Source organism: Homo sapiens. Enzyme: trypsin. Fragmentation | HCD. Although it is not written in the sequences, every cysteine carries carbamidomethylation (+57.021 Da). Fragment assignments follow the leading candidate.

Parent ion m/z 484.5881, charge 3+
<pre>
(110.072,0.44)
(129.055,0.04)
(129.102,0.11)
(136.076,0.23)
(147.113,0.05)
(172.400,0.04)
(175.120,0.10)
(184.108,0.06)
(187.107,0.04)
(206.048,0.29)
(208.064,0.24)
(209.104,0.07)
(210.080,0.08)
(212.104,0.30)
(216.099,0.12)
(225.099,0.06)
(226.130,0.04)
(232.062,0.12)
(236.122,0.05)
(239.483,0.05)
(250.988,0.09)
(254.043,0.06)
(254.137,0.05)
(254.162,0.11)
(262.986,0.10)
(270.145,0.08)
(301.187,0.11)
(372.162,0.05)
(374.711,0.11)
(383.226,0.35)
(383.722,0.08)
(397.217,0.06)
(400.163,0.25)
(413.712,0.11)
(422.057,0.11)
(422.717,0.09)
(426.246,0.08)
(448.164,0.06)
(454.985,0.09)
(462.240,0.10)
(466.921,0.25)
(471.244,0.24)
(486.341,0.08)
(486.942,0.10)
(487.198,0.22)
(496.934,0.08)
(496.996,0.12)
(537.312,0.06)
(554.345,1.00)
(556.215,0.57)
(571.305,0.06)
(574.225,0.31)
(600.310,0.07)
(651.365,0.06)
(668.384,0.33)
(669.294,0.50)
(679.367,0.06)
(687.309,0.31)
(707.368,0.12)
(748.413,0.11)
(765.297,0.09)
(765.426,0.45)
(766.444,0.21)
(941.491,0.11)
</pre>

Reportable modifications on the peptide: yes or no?
Yes. On the peptide: acetylation on the N-terminus.

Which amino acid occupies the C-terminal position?
That is lysine (K).

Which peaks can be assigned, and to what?
147.113 → y(1) +K
301.187 → y(3) +PG
554.345 → y(5) +PR
668.384 → y(6) +N
765.426 → y(7) +P
383.226 → y(7)²⁺
397.217 → y(11)³⁺
400.163 → b(3) +(ac)-GYH
487.198 → b(4) +S
574.225 → b(5) +S
687.309 → b(6) +L
129.102 → y(1)-H2O
187.107 → y(2)-NH3
537.312 → y(5)-NH3
651.365 → y(6)-NH3
748.413 → y(7)-NH3
374.711 → y(7)-NH3²⁺
556.215 → b(5)-H2O
669.294 → b(6)-H2O
372.162 → a(3)
184.108 → internal-PN-CO
212.104 → internal-PN
225.099 → internal-HS
254.162 → internal-PR
110.072 → imm H
136.076 → imm Y

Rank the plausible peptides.
1. (ac)-GYHSSLPNPRPGK 99%